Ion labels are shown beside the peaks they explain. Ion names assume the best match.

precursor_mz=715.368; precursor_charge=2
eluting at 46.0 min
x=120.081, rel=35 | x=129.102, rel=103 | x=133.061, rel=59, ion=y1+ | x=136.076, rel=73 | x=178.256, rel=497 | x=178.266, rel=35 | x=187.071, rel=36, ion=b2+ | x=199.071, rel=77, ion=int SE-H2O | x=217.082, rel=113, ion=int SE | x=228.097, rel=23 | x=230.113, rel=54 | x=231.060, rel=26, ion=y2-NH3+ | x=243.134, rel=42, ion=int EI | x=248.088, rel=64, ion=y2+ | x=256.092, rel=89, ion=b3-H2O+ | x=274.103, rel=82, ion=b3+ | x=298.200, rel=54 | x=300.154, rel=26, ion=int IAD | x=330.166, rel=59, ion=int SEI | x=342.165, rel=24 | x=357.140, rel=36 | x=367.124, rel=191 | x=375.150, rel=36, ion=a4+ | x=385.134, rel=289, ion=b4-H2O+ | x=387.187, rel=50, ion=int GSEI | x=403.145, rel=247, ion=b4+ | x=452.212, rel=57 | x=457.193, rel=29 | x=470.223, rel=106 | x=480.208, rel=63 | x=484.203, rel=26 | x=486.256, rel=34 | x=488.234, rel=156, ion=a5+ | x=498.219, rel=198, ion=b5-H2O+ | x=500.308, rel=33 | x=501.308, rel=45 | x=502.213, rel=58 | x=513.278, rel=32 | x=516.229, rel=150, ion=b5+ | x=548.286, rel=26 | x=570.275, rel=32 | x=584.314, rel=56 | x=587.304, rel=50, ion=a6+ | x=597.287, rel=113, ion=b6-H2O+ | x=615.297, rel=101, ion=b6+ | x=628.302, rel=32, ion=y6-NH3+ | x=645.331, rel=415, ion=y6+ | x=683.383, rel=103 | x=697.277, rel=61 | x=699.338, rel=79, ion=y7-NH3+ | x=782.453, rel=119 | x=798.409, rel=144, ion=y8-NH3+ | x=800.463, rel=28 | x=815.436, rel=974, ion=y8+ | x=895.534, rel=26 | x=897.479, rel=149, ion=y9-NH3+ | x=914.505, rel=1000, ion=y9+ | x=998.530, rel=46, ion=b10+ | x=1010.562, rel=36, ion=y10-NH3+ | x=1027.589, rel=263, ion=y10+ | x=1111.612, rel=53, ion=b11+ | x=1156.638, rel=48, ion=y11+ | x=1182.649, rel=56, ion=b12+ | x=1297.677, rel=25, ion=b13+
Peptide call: EGSEIVVAGRIADN, 99%
Modified residues: none
Share of listed intensity explained: 72%
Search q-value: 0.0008
From protein: Inter-alpha-trypsin inhibitor heavy chain H1 (ITIH1, P19827)
Neutral mass: 1428.721 Da

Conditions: In terms of species, the sample is from Homo sapiens. Sample details: material: brain tumor tissue; clinical group: medulloblastoma; extract: HLA class II immunoprecipitation (Tü39 and L243). Proteolytic digestion was not part of the sample preparation. The peptide ions were fragmented by HCD; the mass spectrometer was Orbitrap Fusion Lumos.